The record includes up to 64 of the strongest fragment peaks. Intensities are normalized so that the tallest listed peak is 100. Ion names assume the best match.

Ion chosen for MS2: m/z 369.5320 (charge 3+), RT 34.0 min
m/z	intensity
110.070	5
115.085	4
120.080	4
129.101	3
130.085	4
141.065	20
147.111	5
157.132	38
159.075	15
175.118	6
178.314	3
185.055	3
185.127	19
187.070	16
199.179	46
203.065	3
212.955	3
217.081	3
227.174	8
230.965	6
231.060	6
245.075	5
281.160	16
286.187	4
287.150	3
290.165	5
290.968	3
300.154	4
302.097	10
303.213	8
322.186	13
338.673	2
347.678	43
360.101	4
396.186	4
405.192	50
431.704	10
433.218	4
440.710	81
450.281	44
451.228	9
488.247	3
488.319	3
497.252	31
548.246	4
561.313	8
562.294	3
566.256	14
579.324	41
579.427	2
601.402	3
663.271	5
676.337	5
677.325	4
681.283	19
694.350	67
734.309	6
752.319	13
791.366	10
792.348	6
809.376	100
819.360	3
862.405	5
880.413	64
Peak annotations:
147.111  y1 +K
303.213  y2 +R
450.281  y3 +F
579.324  y4 +E
290.165  y4++
694.350  y5 +D
347.678  y5++
809.376  y6 +D
405.192  y6++
880.413  y7 +A
440.710  y7++
497.252  y8++ +L
227.174  b2 +IL
129.101  y1-H2O
130.085  y1-NH3
286.187  y2-NH3
561.313  y4-H2O
562.294  y4-NH3
281.160  y4-H2O++
676.337  y5-H2O
677.325  y5-NH3
338.673  y5-H2O++
791.366  y6-H2O
792.348  y6-NH3
396.186  y6-H2O++
862.405  y7-H2O
431.704  y7-H2O++
488.247  y8-H2O++
199.179  a2
157.132  int(LA-CO)
159.075  int(AD-CO)
185.127  int(LA)
187.070  int(AD)
203.065  int(DD-CO)
217.081  int(DE-CO)
231.060  int(DD)
245.075  int(DE)
300.154  int(LAD)
302.097  int(ADD)
360.101  int(DDE)
433.218  int(EFR)
548.246  int(DEFR)
120.080  imm. F
Putative peptide: ILADDEFRK (very high)
Formula: C49H79N13O16
Share of listed intensity explained: 85%
Bonds covered: 8 of 8
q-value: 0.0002
Precursor neutral mass: 1105.574 Da
Order not fixed by the main ion series: none

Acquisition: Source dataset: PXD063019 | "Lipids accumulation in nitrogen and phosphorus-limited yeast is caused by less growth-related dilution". Species listed for the study: Yarrowia lipolytica and Rhodotorula toruloides. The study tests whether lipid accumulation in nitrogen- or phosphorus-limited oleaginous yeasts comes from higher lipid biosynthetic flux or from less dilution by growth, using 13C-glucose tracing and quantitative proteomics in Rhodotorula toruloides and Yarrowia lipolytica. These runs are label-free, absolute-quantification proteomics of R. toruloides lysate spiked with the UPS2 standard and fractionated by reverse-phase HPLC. The proteins had been digested by trypsin. Note that fragmentation was by HCD.